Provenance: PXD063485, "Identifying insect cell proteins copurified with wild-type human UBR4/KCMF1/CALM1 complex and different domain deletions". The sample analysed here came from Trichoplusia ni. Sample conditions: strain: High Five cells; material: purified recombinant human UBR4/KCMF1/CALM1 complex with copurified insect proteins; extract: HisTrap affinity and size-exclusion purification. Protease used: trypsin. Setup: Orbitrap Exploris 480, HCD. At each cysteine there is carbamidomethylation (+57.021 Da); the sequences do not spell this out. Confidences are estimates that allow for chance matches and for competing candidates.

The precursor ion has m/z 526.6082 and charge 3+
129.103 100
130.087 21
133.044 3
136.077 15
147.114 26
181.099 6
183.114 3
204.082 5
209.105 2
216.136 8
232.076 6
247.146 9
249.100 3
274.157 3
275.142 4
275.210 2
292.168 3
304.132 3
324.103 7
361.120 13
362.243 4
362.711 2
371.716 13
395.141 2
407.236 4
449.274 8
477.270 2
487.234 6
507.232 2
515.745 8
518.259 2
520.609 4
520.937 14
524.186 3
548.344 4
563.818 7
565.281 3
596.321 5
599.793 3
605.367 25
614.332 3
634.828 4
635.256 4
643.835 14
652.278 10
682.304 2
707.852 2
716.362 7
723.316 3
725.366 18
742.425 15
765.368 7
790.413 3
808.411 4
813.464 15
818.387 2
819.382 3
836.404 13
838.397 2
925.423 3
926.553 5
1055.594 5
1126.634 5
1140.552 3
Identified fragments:
147.114: y1 +K
275.210: y2 +K
362.243: y3 +S
449.274: y4 +S
548.344: y5 +V
605.367: y6 +G
742.425: y7 +H
371.716: y7²⁺
813.464: y8 +A
407.236: y8²⁺
926.553: y9 +I
1055.594: y10 +E
1126.634: y11 +A
563.818: y11²⁺
643.835: y12²⁺ +C
725.366: y13²⁺ +Y
292.168: b2 +KY
652.278: b5 +CAE
765.368: b6 +I
836.404: b7 +A
487.234: b8²⁺ +H
515.745: b9²⁺ +G
565.281: b10²⁺ +V
716.362: b13²⁺ +SSK
129.103: y1-H2O
130.087: y1-NH3
216.136: y4-H2O²⁺
362.711: y7-H2O²⁺
634.828: y12-H2O²⁺
274.157: b2-H2O
275.142: b2-NH3
635.256: b5-NH3
818.387: b7-H2O
819.382: b7-NH3
507.232: b9-NH3²⁺
599.793: b11-H2O²⁺
707.852: b13-NH3²⁺
808.411: a7
520.609: precursor-H2O³⁺
520.937: precursor-NH3³⁺
204.082: int(CA-CO)
209.105: int(AH)
232.076: int(CA)
324.103: int(YC)
361.120: int(CAE)
395.141: int(YCA)
524.186: int(YCAE)
133.044: imm(C(cam))
136.077: imm(Y)
Peptide: KYCAEIAHGVSSKK
Match probability: 99%
PTMs: only the fixed ones
Error: -0.2 ppm
Matched intensity: 90%
Backbone bonds with an ion: 13 of 13
Source protein: 60S ribosomal protein L32 (LOC113505587, A0A7E5WVI9)
Position in protein: 93-106
Neutral mass: 1576.803 Da
Stretches of unproven order: none